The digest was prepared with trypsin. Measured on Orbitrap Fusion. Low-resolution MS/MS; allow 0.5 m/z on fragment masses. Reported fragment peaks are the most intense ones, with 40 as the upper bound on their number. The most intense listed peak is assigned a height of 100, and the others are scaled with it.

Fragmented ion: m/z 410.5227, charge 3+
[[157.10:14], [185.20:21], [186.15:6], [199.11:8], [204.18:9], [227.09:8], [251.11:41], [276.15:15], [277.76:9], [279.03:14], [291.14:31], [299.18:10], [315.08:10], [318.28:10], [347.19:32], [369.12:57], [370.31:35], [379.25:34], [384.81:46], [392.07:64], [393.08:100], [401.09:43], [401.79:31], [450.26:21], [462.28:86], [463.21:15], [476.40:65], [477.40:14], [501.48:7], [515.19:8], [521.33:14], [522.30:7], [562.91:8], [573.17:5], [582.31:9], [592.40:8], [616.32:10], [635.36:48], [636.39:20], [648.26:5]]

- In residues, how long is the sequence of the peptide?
  Length: 9 residues.

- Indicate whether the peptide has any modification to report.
  Yes. The peptide carries the following: carbamidomethylation on E5.

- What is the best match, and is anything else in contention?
  1. DYRFE[Carbamidomethyl]DATR (confidence 0.85)

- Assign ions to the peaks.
  157.10 y1-18; 251.11 a2; 276.15 y2; 279.03 b2; 347.19 y3; 384.81 b5^2; 462.28 y4; 463.21 y4 13C; 476.40 y7^2; 582.31 b4; 648.26 y5

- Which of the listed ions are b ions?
  b2, b4 and b5.

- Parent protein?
  SWI/SNF chromatin-remodeling complex subunit SNF5 (SNF5, P18480), residues 498 to 506.

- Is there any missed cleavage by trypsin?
  The peptide has 1, after R3.

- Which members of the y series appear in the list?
  y2, y3, y4, y5 and y7.